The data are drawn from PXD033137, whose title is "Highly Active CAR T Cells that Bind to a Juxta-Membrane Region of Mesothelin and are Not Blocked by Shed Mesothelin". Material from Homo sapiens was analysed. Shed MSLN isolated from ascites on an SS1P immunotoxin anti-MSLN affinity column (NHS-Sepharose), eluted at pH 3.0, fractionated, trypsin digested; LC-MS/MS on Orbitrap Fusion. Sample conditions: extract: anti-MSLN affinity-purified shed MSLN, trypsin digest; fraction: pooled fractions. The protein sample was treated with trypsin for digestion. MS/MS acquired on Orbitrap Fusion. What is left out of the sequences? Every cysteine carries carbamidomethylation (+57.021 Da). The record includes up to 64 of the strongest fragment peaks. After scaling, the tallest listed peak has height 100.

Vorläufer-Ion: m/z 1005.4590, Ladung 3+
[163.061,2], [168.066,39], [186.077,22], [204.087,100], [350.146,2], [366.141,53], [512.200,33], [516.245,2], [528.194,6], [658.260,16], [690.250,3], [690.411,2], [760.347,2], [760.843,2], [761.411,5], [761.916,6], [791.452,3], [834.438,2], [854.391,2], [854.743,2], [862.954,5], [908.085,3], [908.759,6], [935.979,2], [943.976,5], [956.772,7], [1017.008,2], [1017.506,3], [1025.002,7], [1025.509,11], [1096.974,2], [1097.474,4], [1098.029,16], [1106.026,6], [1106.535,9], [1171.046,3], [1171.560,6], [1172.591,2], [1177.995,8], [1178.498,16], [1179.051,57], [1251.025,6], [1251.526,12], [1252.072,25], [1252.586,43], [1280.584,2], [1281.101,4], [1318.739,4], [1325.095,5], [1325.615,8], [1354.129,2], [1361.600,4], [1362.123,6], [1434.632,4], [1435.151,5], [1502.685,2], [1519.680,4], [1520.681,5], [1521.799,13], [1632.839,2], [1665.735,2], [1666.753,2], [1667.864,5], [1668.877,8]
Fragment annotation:
690.411,y6
791.452,y7 +T
168.066,ox HexNAc-2H2O
186.077,ox HexNAc-H2O
204.087,ox HexNAc
366.141,ox HexHexNAc
512.200,ox HexHexNAcFuc
528.194,ox Hex2HexNAc
761.411,Y1²⁺
834.438,Y1+Fuc²⁺
862.954,Y2²⁺
935.979,Y2+Fuc²⁺
943.976,Y3²⁺
1025.002,Y4²⁺
1106.026,Y5²⁺
1318.739,Y0
1521.799,Y1
1667.864,Y1+Fuc
761.916,Y1²⁺ isotope
1025.509,Y4²⁺ isotope
1106.535,Y5²⁺ isotope
1668.877,Y1+Fuc isotope
Best match: KWNVTSLETLK, glycosylated (about 1696 Da of glycan, composition uncertain)
Confidence: very likely
Observed mass: 3013.355 Da